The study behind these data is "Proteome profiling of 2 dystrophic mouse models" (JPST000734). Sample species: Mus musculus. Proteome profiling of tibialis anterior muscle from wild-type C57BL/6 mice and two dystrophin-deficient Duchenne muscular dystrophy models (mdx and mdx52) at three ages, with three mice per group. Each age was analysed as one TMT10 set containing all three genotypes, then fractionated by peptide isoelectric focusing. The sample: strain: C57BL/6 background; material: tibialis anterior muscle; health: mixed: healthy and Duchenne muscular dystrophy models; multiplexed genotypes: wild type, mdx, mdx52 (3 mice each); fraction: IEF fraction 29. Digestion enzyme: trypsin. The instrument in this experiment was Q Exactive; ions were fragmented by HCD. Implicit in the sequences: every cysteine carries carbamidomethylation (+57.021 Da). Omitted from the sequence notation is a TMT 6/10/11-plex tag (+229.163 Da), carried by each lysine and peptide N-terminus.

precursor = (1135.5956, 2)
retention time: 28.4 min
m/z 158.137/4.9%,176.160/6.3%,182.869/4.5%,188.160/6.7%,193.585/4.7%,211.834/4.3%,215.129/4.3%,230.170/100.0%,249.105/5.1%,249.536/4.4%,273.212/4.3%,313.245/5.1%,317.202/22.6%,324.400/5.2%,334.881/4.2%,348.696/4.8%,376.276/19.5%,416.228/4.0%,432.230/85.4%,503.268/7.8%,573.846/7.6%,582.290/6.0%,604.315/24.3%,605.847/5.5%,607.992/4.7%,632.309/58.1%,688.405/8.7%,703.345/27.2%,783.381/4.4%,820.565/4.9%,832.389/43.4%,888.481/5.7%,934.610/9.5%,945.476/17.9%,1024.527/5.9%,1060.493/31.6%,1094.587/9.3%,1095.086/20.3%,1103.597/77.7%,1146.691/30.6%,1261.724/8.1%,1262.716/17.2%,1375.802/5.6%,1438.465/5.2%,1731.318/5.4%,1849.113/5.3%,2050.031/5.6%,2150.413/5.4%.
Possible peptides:
  SDAEAEIDM(ox)ENSKK (almost certain)
Modified residues: oxidation on M9
Formula: C86[13C]12H163N20[15N]3O35S
Calculated mass: 2269.1716 Da
Precursor mass error: +2.2 ppm
Matched intensity: 74%
Bonds covered: 11 of 13
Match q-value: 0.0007
Protein: Talin-2 (Tln2, Q71LX4)
Measured neutral mass: 2269.177 Da
Residues the ladder does not order: M9-E10, S12-K13
Interpreted peaks:
230.170	cleaved tag
317.202	b1
376.276	y1
432.230	b2
503.268	b3
604.315	a4
632.309	b4
703.345	b5
820.565	y3
832.389	b6
934.610	y4
945.476	b7
1060.493	b8
1103.597	p-CH4SO++
1146.691	y6-CH4SO
1261.724	y7-CH4SO